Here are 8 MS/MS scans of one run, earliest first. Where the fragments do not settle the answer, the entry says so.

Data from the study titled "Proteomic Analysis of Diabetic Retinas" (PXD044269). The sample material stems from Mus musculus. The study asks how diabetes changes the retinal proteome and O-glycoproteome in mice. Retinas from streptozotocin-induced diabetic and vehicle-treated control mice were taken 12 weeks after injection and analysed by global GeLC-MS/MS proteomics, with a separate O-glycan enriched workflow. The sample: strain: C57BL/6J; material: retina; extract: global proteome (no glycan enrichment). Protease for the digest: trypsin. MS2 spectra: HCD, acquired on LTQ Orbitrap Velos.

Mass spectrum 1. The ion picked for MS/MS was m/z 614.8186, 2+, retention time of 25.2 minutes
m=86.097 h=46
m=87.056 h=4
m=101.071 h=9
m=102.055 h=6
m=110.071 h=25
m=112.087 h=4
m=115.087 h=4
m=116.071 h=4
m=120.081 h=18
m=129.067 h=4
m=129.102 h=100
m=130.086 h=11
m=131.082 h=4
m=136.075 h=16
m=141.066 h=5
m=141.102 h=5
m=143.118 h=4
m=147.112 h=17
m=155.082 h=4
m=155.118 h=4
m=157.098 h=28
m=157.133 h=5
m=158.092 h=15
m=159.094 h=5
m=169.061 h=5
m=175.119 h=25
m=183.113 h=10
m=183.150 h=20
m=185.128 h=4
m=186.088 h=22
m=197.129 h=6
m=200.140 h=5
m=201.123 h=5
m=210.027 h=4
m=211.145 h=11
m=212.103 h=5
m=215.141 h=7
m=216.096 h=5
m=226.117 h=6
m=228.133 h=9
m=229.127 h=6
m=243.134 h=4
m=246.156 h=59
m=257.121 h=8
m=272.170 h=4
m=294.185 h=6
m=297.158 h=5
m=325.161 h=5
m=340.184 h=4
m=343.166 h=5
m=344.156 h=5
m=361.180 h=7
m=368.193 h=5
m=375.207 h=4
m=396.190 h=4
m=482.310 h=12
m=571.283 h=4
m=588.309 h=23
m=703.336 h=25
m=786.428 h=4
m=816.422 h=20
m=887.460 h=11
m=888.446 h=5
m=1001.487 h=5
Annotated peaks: 175.119 = y1 | 246.156 = y2 | 361.180 = y3 | 588.309 = y5 | 703.336 = y6 | 816.422 = y7 | 887.460 = y8 | 1001.487 = y9 | 157.098 = b2 | 228.133 = b3 | 158.092 = y1-NH3 | 229.127 = y2-NH3 | 343.166 = y3-H2O | 344.156 = y3-NH3 | 571.283 = y5-NH3 | 396.190 = b5-NH3 | 129.102 = a2 | 200.140 = a3 | 157.133 = int AL-CO | 185.128 = int AL | 186.088 = int AN | 86.097 = imm L/I | 87.056 = imm N | 112.087 = imm R-NH3
Assignment: GVANALDNIDAR (confidence 99%)

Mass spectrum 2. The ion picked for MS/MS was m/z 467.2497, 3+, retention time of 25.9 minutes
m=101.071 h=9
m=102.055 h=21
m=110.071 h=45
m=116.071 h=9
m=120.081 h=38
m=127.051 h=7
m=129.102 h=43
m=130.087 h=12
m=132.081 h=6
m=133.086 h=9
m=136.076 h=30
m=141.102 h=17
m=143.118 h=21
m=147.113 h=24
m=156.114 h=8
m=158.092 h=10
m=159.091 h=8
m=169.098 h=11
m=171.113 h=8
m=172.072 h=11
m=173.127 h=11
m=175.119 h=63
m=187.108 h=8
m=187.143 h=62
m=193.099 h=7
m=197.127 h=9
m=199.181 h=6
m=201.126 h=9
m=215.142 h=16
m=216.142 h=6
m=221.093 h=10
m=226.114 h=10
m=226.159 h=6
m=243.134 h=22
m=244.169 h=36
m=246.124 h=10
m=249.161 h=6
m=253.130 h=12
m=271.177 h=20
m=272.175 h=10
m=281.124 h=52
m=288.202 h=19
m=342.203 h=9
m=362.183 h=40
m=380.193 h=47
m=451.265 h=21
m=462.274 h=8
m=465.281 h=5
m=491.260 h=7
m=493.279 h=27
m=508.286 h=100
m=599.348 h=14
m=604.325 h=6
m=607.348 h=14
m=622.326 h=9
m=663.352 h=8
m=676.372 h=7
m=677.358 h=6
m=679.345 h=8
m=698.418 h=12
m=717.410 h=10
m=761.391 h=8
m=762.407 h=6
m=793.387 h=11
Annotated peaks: 175.119 = y1 | 288.202 = y2 | 451.265 = y3 | 508.286 = y4 | 607.348 = y5 | 281.124 = b2 | 380.193 = b3 | 493.279 = b4 | 622.326 = b5 | 679.345 = b6 | 793.387 = b7 | 158.092 = y1-NH3 | 271.177 = y2-NH3 | 491.260 = y4-NH3 | 761.391 = y7-NH3 | 362.183 = b3-H2O | 253.130 = a2 | 465.281 = a4 | 172.072 = int GN | 193.099 = int GY-CO | 221.093 = int GY | 243.134 = int E(+14.02)V | 342.203 = int VLE | 102.055 = imm E | 110.071 = imm H | 136.076 = imm Y
Assignment: HE(+14.02)VLEGNVGYLR (confidence 90%)

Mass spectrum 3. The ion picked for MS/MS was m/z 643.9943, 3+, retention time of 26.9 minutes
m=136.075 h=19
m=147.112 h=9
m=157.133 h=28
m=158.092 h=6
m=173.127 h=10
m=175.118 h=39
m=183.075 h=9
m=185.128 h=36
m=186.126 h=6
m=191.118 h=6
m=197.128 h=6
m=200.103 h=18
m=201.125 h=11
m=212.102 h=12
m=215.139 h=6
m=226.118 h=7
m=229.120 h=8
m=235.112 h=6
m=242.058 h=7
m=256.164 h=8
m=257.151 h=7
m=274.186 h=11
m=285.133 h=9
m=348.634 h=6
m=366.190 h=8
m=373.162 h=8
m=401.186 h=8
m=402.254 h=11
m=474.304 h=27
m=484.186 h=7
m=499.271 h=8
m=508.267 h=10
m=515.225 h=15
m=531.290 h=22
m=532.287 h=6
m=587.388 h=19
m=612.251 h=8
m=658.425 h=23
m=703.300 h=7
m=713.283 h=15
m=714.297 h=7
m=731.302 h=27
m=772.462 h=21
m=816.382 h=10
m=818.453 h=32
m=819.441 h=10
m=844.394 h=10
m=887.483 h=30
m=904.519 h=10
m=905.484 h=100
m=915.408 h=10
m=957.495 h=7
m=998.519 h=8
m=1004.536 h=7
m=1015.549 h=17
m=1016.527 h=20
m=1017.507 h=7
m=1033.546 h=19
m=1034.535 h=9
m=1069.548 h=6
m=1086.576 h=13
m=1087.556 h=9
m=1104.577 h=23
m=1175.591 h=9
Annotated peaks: 175.118 = y1 | 531.290 = y4 | 772.462 = y6 | 887.483 = y7 | 1015.549 = y8 | 1086.576 = y9 | 401.186 = b4 | 515.225 = b5 | 731.302 = b7 | 844.394 = b8 | 915.408 = b9 | 158.092 = y1-NH3 | 998.519 = y8-NH3 | 499.271 = y8-H2O++ | 1069.548 = y9-NH3 | 713.283 = b7-H2O
Assignment: M(+15.99)S(-18.01)ALNESLAQDKLELNR (confidence 55%); alternatively M(+15.99)SALNE(-18.01)SLAQDKLELNR (confidence 15%); alternatively M(+15.99)SALNES(-18.01)LAQDKLELNR (confidence 15%)
Too few site-determining ions to place the modification firmly.

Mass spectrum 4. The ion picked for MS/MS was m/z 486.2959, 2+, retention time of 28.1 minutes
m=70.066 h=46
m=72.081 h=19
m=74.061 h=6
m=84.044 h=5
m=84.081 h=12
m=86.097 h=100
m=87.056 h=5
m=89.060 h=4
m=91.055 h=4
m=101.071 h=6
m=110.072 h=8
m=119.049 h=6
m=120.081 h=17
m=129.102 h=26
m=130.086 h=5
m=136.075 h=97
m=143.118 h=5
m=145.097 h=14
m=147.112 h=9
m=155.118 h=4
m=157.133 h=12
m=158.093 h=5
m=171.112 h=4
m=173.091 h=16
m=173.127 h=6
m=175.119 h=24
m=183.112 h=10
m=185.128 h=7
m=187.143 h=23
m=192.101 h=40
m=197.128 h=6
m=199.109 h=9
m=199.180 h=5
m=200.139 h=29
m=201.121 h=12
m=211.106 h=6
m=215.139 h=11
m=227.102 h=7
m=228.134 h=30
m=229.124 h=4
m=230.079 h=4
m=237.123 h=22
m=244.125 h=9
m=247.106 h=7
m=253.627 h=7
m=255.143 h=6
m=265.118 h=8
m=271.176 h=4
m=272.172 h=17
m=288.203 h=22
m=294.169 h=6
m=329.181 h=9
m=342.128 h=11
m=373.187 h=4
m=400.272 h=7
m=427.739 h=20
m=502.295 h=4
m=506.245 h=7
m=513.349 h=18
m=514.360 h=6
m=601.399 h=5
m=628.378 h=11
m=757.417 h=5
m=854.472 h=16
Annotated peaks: 175.119 = y1 | 288.203 = y2 | 502.295 = y4 | 173.091 = b2 | 244.125 = b3 | 158.093 = y1-NH3 | 271.176 = y2-NH3 | 74.061 = a1 | 145.097 = a2 | 72.081 = imm V | 86.097 = imm L/I
Assignment: TAALIVDLR (confidence 55%)

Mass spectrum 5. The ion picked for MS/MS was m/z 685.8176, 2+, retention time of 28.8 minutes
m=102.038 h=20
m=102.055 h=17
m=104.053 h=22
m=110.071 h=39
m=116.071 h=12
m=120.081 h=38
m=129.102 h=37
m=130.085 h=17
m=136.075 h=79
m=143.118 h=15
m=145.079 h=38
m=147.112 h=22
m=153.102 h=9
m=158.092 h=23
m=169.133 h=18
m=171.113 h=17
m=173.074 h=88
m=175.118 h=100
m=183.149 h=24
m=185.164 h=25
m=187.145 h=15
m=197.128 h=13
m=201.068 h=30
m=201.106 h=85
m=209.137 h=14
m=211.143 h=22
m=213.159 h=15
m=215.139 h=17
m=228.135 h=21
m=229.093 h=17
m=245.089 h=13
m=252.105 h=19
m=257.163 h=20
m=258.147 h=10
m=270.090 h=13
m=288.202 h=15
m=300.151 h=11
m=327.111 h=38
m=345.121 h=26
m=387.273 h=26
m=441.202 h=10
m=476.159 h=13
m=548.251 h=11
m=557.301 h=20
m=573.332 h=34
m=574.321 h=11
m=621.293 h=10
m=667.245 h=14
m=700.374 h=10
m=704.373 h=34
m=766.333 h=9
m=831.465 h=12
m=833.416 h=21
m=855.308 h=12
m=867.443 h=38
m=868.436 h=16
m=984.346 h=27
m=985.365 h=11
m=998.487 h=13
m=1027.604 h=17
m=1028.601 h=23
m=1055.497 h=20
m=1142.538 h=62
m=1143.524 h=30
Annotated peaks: 175.118 = y1 | 387.273 = y3 | 573.332 = y5 | 704.373 = y6 | 867.443 = y7 | 998.487 = y8 | 1055.497 = y9 | 667.245 = b6 | 855.308 = b8 | 984.346 = b9 | 158.092 = y1-NH3 | 257.163 = y2-NH3 | 102.055 = imm E | 104.053 = imm M | 136.075 = imm Y
Assignment: M(+15.99)VS(-18.01)GMYMGELVR (confidence 30%)

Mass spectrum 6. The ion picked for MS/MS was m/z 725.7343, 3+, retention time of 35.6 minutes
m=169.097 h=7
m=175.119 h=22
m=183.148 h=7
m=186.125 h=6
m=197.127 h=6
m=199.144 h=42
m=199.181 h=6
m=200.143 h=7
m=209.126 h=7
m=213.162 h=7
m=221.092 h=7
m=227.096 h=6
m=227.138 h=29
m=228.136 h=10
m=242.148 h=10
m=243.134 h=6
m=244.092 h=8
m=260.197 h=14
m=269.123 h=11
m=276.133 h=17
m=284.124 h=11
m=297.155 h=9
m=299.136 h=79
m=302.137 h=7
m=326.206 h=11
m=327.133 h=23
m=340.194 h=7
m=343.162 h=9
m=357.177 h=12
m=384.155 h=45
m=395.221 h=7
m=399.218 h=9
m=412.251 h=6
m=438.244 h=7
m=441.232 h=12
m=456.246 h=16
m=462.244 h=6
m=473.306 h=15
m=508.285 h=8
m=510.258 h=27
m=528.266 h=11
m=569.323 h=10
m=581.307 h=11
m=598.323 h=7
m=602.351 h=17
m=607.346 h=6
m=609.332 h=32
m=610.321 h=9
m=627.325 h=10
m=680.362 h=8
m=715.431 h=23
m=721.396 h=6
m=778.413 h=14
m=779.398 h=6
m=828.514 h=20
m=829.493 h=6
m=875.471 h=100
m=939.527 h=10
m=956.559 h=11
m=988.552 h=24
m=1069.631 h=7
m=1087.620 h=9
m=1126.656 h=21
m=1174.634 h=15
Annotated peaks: 175.119 = y1 | 508.285 = y4 | 607.346 = y5 | 721.396 = y6 | 778.413 = y7 | 875.471 = y8 | 438.244 = y8++ | 988.552 = y9 | 1087.620 = y10 | 227.138 = b2 | 326.206 = b3 | 441.232 = b4 | 528.266 = b5 | 627.325 = b6 | 209.126 = b2-H2O | 510.258 = b5-H2O | 199.144 = a2 | 269.123 = int PGN
Assignment: (+42.01)-ALVDSVFQVSVLPGNVGYLR (confidence 90%)

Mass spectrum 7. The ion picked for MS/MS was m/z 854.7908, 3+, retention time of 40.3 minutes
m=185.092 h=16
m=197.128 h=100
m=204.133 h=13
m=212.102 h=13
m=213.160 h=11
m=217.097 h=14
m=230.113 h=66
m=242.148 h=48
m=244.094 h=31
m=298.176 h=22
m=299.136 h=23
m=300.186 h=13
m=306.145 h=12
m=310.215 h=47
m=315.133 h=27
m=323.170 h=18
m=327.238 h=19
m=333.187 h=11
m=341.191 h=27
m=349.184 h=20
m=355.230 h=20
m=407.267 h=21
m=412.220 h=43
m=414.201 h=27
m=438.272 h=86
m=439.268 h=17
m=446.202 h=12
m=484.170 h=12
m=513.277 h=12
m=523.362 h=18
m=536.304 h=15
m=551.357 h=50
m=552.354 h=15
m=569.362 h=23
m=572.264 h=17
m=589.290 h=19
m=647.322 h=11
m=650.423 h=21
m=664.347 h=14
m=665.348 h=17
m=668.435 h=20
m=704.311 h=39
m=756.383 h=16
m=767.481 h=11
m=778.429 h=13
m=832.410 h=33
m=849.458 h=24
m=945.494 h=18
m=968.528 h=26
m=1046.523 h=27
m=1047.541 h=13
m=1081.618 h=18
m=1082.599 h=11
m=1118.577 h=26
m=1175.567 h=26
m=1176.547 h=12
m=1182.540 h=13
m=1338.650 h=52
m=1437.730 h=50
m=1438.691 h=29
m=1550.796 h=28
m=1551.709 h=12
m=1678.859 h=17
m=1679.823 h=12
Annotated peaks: 407.267 = y3 | 204.133 = y3++ | 536.304 = y4 | 665.348 = y5 | 778.429 = y6 | 849.458 = y7 | 244.094 = b2 | 315.133 = b3 | 414.201 = b4 | 756.383 = b7 | 968.528 = b9 | 1081.618 = b10
Assignment: NEAVVKDVLLVAQGEM(+15.99)ALEEFLK with an M+1 precursor (confidence 99%)

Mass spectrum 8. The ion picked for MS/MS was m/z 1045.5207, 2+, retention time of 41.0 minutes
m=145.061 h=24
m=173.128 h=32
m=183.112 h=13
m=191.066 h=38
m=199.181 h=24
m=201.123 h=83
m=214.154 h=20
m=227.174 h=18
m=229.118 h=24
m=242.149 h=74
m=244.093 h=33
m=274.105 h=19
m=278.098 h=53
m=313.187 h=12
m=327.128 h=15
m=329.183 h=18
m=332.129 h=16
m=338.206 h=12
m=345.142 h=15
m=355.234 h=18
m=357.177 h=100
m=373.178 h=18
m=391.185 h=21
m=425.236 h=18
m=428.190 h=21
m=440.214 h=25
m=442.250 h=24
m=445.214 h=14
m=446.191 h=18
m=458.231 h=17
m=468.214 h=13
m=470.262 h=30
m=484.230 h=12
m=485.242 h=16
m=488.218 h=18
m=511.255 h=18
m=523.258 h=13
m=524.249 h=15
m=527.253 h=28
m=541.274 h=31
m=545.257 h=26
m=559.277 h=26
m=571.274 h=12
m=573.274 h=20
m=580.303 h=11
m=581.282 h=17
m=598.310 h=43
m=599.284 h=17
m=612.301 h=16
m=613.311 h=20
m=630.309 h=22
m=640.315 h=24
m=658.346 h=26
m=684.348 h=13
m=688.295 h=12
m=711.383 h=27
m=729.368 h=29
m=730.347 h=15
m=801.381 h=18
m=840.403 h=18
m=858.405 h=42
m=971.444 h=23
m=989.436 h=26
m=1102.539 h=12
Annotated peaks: 191.066 = y2 | 278.098 = y3 | 391.185 = y4 | 201.123 = b2 | 545.257 = b6 | 658.346 = b7 | 729.368 = b8 | 858.405 = b9 | 1102.539 = b11 | 373.178 = y4-H2O | 183.112 = b2-H2O | 527.253 = b6-H2O | 840.403 = b9-H2O | 971.444 = b10-H2O | 173.128 = a2 | 242.149 = int GAL | 244.093 = int GAD | 274.105 = int SEG | 313.187 = int GALA | 332.129 = int AEM | 345.142 = int SEGA | 355.234 = int LQI | 357.177 = int DLQ | 445.214 = int LAEM | 470.262 = int DLQI
Assignment: VTSEGALAEMLGADLQILSGD (confidence 90%)